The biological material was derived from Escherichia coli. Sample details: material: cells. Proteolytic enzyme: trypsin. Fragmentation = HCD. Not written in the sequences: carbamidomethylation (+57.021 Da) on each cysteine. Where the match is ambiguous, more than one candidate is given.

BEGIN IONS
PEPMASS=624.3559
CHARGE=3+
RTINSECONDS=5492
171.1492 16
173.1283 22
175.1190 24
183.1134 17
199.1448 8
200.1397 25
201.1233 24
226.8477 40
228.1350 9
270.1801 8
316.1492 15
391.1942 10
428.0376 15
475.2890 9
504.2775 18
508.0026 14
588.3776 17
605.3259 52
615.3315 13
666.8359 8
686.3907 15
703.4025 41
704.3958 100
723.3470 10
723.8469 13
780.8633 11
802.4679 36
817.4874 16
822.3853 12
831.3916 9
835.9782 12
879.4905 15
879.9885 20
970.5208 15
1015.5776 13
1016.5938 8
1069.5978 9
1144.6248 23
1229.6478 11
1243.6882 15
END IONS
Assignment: LSDLAKVEGGVVDLNTLK (almost certain, 99%)
Calculated monoisotopic mass: 1870.0411 Da
Mass error: +2.5 ppm
Explained intensity: 41%
Bond coverage: 12 of 17
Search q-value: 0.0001
Taxon: Escherichia coli
Peaks accounted for: {"475.2890": "y4", "588.3776": "y5", "703.4025": "y6", "802.4679": "y7", "1015.5776": "y10", "1144.6248": "y11", "1243.6882": "y12", "686.3907": "y13^2", "835.9782": "y16^2", "879.4905": "y17^2", "201.1233": "b2", "316.1492": "b3", "970.5208": "b10", "1069.5978": "b11", "183.1134": "b2-H2O", "173.1283": "a2", "879.9885": "y17^2 isotope"}
Probable co-eluting peptide: QVSDGVAHIHASFNNTIVTITDR (4+, m/z 624.57): y1 175.1190, b2 228.1350, y3 391.1942, y4 504.2775, y5 605.3259, y6 704.3958